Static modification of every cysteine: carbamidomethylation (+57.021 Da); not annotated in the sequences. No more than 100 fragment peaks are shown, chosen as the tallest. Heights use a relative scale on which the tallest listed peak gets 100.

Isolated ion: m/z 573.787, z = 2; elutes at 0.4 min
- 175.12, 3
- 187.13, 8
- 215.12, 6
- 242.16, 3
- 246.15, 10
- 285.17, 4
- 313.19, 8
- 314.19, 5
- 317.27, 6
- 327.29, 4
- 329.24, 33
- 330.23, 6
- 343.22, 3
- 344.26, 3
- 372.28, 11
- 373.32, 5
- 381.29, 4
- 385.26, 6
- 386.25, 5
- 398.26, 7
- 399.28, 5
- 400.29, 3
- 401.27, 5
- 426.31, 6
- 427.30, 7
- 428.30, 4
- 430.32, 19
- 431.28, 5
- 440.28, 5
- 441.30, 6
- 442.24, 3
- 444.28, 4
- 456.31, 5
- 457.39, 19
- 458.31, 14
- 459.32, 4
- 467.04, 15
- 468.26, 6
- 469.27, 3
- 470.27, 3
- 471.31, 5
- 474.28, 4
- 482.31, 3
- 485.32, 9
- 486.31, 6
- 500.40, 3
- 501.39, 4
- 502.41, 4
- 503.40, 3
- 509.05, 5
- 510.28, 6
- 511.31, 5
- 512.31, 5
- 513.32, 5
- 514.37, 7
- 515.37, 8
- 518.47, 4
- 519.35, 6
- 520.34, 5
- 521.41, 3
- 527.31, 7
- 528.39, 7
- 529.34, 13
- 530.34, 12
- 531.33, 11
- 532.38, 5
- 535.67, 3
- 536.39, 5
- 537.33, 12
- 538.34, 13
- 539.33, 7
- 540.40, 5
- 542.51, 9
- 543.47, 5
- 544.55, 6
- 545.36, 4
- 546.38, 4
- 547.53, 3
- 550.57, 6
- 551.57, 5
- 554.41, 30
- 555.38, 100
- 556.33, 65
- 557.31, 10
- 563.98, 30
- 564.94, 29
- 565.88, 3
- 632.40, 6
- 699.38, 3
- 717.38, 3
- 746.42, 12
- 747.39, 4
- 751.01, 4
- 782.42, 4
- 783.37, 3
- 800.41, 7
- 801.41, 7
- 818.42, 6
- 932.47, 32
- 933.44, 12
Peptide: TLGENTTTPGR
P(correct): 99%
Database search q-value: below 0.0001
Measured neutral mass: 1145.559 Da
Order taken from the database: T1-L2, G3-E4, P9-G10
Fragment assignments: 175.12 = y1; 329.24 = y3; 401.27 = b4; 430.32 = y4; 431.28 = y4 iso1; 467.04 = y9++; 513.32 = y5-H2O; 515.37 = b5; 531.33 = y5; 532.38 = y5 iso1; 632.40 = y6; 699.38 = b7-H2O; 717.38 = b7; 746.42 = y7; 747.39 = y7 iso1; 800.41 = b8-H2O; 801.41 = b8-NH3; 818.42 = b8; 932.47 = y9; 933.44 = y9 iso1

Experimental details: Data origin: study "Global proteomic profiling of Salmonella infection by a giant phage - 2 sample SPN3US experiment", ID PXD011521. Digestion of the proteins employed trypsin. The data come from LTQ Orbitrap Velos. Low-resolution MS/MS; allow 0.5 m/z on fragment masses.